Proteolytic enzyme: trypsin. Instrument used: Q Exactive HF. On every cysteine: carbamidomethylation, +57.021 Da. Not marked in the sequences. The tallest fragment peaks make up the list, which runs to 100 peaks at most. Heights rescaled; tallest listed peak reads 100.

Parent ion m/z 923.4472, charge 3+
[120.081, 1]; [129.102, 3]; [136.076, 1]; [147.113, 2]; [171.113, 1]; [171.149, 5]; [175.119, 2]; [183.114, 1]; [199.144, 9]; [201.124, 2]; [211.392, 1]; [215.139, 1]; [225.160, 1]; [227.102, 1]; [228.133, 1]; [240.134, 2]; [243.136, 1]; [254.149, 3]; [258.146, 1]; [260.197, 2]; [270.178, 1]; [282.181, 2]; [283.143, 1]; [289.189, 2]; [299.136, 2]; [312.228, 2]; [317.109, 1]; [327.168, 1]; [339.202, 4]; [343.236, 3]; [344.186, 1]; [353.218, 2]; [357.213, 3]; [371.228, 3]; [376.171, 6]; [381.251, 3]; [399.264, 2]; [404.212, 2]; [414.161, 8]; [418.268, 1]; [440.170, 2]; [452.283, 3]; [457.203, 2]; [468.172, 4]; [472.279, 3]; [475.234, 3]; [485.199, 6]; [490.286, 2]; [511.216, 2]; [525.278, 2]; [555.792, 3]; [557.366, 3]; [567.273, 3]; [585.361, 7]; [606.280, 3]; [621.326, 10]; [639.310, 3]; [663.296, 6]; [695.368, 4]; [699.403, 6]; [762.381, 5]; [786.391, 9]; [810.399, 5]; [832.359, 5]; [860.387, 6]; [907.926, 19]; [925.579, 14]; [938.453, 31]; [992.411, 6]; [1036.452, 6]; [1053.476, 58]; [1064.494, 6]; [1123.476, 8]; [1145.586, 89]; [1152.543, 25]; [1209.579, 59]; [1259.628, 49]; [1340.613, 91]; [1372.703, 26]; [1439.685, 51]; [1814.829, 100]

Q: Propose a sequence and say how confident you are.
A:
1. VVISAPSNDAPMFVMGVN[+0.9840]NEKYDAAK | 95%

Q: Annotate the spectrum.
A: {"120.081": "F immonium", "129.102": "y1-H2O", "136.076": "Y immonium", "147.113": "y1", "171.149": "a2", "199.144": "b2", "201.124": "y2-NH3", "240.134": "EK-H2O internal", "258.146": "EK internal", "289.189": "y3", "299.136": "PSN internal", "312.228": "b3", "317.109": "SND internal", "371.228": "VISA internal", "376.171": "PMF internal", "381.251": "b4-H2O", "399.264": "b4", "404.212": "y4", "414.161": "PSND internal", "452.283": "b5-H2O", "475.234": "PMFV internal", "485.199": "PSNDA internal", "567.273": "y5", "606.280": "PMFVM internal", "663.296": "PMFVMG internal", "695.368": "y6", "907.926": "y16²⁺", "938.453": "y8", "1036.452": "y9-NH3", "1053.476": "y9", "1152.543": "y10", "1209.579": "y11", "1340.613": "y12", "1439.685": "y13", "1814.829": "y16"}

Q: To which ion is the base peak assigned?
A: The peak at m/z 1814.829 is assigned to y16, which represents the last 16 residues (PMFVMGVNNEKYDAAK), charge 1+.

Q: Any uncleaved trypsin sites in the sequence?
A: Missed cleavage count: 1; located after K21.